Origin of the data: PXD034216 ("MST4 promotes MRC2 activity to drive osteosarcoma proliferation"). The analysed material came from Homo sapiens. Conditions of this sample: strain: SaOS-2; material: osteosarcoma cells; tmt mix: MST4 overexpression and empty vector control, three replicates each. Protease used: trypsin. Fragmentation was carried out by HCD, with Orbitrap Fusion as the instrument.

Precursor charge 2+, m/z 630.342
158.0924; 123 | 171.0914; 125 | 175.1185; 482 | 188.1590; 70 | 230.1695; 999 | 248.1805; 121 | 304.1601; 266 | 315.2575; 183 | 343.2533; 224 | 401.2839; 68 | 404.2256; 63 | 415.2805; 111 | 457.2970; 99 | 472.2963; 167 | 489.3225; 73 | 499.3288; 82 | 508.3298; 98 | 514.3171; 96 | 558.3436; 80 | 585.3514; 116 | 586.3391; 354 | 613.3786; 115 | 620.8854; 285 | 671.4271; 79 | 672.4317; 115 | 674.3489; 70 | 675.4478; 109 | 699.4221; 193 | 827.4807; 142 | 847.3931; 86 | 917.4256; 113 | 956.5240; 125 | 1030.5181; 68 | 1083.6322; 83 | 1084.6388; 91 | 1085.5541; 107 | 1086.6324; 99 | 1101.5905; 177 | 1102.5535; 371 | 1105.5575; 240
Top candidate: (tmt)-LNELQEER [high]
Elemental formula: C50[13C]4H91N14[15N]O19
Theoretical neutral mass: 1258.6720 Da
Share of listed intensity explained: 53%
Bond coverage: 7 of 7
From protein: S phase cyclin A-associated protein in the endoplasmic reticulum (SCAPER, Q9BY12)
Protein's organism: Homo sapiens
Measured neutral mass: 1258.669 Da
Order not fixed by the main ion series: none
Peak labels: 175.1185 y1 +R; 304.1601 y2 +E; 674.3489 y5 +LQE; 917.4256 y7 +NE; 343.2533 b1 +(tmt)-L; 457.2970 b2 +N; 586.3391 b3 +E; 699.4221 b4 +L; 827.4807 b5 +Q; 956.5240 b6 +E; 158.0924 y1-NH3; 315.2575 a1; 558.3436 a3; 671.4271 a4; 230.1695 intact tag